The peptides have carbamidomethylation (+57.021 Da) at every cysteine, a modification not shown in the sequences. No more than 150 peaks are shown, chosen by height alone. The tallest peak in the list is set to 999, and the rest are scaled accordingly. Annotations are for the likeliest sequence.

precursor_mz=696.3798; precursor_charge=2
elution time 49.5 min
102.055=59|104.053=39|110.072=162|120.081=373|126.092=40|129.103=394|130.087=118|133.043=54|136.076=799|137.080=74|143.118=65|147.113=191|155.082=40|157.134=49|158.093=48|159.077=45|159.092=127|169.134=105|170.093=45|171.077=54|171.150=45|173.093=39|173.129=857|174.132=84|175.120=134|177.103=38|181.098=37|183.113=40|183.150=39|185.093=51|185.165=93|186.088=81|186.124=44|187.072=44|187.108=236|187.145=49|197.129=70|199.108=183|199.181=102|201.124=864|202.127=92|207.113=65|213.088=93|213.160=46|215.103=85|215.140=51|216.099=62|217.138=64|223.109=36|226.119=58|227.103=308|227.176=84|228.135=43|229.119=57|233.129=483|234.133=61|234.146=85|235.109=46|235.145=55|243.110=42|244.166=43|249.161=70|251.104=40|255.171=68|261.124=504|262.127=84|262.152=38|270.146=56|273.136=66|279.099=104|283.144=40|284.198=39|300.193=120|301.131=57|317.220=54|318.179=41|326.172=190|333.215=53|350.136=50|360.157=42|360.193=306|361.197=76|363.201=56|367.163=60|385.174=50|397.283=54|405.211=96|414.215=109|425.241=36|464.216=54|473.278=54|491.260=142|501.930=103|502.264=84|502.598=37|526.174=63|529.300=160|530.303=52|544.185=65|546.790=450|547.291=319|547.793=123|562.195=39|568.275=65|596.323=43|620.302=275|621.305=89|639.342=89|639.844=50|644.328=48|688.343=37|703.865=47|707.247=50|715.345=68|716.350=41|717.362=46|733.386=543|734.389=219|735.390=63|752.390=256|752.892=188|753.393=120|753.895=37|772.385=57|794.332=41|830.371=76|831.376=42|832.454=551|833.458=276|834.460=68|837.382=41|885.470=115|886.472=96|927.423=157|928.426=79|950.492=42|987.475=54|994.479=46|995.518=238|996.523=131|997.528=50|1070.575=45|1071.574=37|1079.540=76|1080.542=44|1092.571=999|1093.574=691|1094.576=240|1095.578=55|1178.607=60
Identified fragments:
102.06 → imm E
136.08 → imm Y
137.08 → imm Y isotope
158.09 → y1-NH3
169.13 → internal-VP-CO
173.13 → a2
174.13 → a2 isotope
175.12 → y1
183.11 → b2-H2O
185.17 → internal-LV-CO
197.13 → internal-VP
201.12 → b2
202.13 → b2 isotope
213.16 → internal-LV
233.13 → internal-PY-CO
234.13 → internal-PY-CO isotope
261.12 → internal-PY
262.13 → internal-PY isotope
262.15 → y2
300.19 → b3
360.19 → internal-VPY
361.20 → internal-VPY isotope
363.20 → y3
473.28 → internal-LVPY
491.26 → y4
546.79 → y9++
547.29 → y9++ isotope
547.79 → y9++ 2nd isotope
596.32 → y10++
620.30 → y5
621.31 → y5 isotope
733.39 → y6
734.39 → y6 isotope
735.39 → y6 2nd isotope
832.45 → y7
833.46 → y7 isotope
834.46 → y7 2nd isotope
995.52 → y8
996.52 → y8 isotope
997.53 → y8 2nd isotope
1092.57 → y9
1093.57 → y9 isotope
1094.58 → y9 2nd isotope
1095.58 → y9 3rd isotope
Matches:
1. SLVPYVIEQTSR, 99%
Modifications: none
Share of listed intensity explained: 56%
Bonds covered: 10 of 11
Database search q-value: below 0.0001
Neutral mass: 1390.745 Da
Stretches of unproven order: S1-L2
Probably co-isolated: YLHYCGFNTPDFYSGNK (3+), giving y1 147.11, y3 318.18, y4 405.21, b3 414.22, y5 568.28, y6 715.35, b6 794.33, y7 830.37, y8 927.42

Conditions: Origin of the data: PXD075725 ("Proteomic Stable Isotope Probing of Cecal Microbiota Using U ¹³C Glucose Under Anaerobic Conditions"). The sample: organism: mouse cecal microbiota; treatment: 100% U-13C glucose labelling; medium: deoxygenated M9 medium with 0.3 g/L sodium thioglycolate; setting: anaerobic incubation. Proteolytic enzyme: trypsin. Measured on Orbitrap Fusion Lumos (HCD).